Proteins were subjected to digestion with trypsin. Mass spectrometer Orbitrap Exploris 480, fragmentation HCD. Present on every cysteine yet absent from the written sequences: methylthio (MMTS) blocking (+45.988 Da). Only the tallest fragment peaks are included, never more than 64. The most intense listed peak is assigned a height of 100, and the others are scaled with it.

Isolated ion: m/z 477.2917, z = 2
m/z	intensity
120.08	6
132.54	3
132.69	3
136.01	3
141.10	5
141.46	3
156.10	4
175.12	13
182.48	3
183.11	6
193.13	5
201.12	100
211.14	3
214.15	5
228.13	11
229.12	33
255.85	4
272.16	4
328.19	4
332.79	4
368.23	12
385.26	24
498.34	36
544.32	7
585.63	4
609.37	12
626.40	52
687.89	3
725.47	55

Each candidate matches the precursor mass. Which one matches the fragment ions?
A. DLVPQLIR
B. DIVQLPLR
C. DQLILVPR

It is B, DIVQLPLR.

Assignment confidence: very strong
Peak identities: a_2 at 201.12, y_6 at 725.47, y_5 at 626.40, y_4 at 498.34, b_2 at 229.12, y_3 at 385.26, y_1 at 175.12, y_3-NH3 at 368.23, y_5-NH3 at 609.37, int. VQ at 228.13, b_3 at 328.19, int. LP at 211.14